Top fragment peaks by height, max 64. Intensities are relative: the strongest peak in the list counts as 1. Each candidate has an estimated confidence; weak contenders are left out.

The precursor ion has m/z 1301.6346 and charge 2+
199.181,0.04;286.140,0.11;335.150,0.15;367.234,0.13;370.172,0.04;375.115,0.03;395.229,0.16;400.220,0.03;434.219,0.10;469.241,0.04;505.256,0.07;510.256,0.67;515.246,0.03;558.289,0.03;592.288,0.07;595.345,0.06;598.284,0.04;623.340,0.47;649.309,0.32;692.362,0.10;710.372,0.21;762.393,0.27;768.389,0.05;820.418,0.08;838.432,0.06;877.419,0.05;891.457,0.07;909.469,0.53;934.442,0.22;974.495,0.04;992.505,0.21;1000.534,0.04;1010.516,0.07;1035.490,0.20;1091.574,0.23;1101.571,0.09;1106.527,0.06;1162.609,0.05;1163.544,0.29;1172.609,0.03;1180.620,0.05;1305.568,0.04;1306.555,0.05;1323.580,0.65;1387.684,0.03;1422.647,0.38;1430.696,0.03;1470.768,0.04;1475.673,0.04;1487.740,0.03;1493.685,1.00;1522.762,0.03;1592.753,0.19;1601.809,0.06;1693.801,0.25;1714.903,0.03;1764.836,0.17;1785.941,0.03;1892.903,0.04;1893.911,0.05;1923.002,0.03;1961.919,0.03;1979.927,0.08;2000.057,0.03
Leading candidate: [Gln->pyro-Glu]-QLGIDLSQATVAVC[Carbamidomethyl]GATGDIGSAVC[Carbamidomethyl]R
Confidence in the match: 0.99
Elemental formula: C107H180N32O39S2; Monoisotopic mass: 2601.2527 Da; Error: +0.8 ppm; Bonds covered: 21 of 25; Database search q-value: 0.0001; From protein: Long-chain acyl-[acyl-carrier-protein] reductase (sll0209, Q55687); Protein's organism: Synechocystis sp.; Precursor neutral mass: 2601.255 Da
Fragment annotation:
199.181,0.04 "?";286.140,0.11 "GID internal";335.150,0.15 "y2";367.234,0.13 "a4";370.172,0.04 "?";375.115,0.03 "?";395.229,0.16 "b4";400.220,0.03 "LSQA internal";434.219,0.10 "y3";469.241,0.04 "?";505.256,0.07 "y4";510.256,0.67 "b5";515.246,0.03 "?";558.289,0.03 "?";592.288,0.07 "y5";595.345,0.06 "a6";598.284,0.04 "?";623.340,0.47 "b6";649.309,0.32 "y6";692.362,0.10 "b7-H2O";710.372,0.21 "b7";762.393,0.27 "y7";768.389,0.05 "?";820.418,0.08 "b8-H2O";838.432,0.06 "b8";877.419,0.05 "y8";891.457,0.07 "b9-H2O";909.469,0.53 "b9";934.442,0.22 "y9";974.495,0.04 "?";992.505,0.21 "b10-H2O";1000.534,0.04 "?";1010.516,0.07 "b10";1035.490,0.20 "y10";1091.574,0.23 "b11-H2O";1101.571,0.09 "?";1106.527,0.06 "y11";1162.609,0.05 "b12-H2O";1163.544,0.29 "y12";1172.609,0.03 "?";1180.620,0.05 "b12";1305.568,0.04 "y13-H2O";1306.555,0.05 "y13-NH3";1323.580,0.65 "y13";1387.684,0.03 "?";1422.647,0.38 "y14";1430.696,0.03 "?";1470.768,0.04 "?";1475.673,0.04 "y15-H2O";1487.740,0.03 "?";1493.685,1.00 "y15";1522.762,0.03 "?";1592.753,0.19 "y16";1601.809,0.06 "?";1693.801,0.25 "y17";1714.903,0.03 "?";1764.836,0.17 "y18";1785.941,0.03 "?";1892.903,0.04 "y19";1893.911,0.05 "y19 isotope";1923.002,0.03 "?";1961.919,0.03 "y20-H2O";1979.927,0.08 "y20";2000.057,0.03 "?"

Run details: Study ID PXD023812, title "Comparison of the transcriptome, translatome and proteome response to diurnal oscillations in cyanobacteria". Species: Synechocystis sp. PCC 6803 substr. GT-I. Sample conditions: strain: PCC 6803 substrain GT-I; material: cells; medium: BG-11; setting: turbidostat photobioreactor, artificial day-night light regime, 7% CO2. The protease here was trypsin. The measurements used Q Exactive HF as the mass spectrometer and HCD for fragmentation.